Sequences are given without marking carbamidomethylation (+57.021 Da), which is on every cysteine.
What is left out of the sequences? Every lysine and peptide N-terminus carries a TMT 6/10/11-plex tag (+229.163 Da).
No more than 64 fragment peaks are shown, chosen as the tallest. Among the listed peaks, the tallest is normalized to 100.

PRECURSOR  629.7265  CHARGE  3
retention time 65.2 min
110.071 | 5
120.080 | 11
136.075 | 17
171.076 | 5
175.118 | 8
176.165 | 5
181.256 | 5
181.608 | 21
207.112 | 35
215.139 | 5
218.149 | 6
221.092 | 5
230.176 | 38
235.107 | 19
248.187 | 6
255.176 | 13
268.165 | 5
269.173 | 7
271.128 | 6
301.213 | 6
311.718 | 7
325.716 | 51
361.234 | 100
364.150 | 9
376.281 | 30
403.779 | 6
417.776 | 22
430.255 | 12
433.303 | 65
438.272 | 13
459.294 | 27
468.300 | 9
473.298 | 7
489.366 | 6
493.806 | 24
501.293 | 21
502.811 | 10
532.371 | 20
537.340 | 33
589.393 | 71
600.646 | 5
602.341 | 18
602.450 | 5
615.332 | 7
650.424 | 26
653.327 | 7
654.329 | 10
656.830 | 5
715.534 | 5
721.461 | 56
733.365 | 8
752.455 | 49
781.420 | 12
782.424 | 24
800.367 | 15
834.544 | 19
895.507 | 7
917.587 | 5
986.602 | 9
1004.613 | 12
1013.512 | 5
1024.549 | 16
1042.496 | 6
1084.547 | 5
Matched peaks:
| m/z | ion |
|---|---|
| 376.281 | y1 +K |
| 433.303 | y2 +G |
| 532.371 | y3 +V |
| 589.393 | y4 +G |
| 752.455 | y5 +Y |
| 438.272 | b2 +HA |
| 537.340 | b3 +V |
| 269.173 | b3^2 |
| 650.424 | b4 +I |
| 325.716 | b4^2 |
| 721.461 | b5 +A |
| 361.234 | b5^2 |
| 834.544 | b6 +L |
| 417.776 | b6^2 |
| 468.300 | b7^2 +T |
| 917.587 | b7-H2O |
| 459.294 | b7-H2O^2 |
| 1004.613 | b8-H2O |
| 502.811 | b8-H2O^2 |
| 215.139 | internal-LT |
| 110.071 | imm(H) |
| 136.075 | imm(Y) |
Possible peptides:
1. HAVIALTSIYGVGK (high, 99%)
Theoretical neutral mass: 1886.1395 Da
Intensity explained: 59%
Source protein: Small ribosomal subunit protein uS13 (rpsM, P0A7T1)
Protein positions: 14-27
Taxon: Escherichia coli
Precursor neutral mass: 1886.158 Da
Stretches of unproven order: H1-A2, S8-I9

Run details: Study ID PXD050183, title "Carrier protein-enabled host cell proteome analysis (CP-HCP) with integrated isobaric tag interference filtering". Organism of origin: Escherichia coli. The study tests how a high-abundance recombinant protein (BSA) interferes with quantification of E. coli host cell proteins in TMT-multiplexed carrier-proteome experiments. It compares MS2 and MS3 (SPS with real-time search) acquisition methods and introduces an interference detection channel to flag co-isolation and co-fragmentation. Conditions of this sample: strain: DH5-alpha; material: cell lysate digest; medium: LB broth. Peptides were generated by digestion with trypsin. Run on Orbitrap Fusion, fragmented with HCD.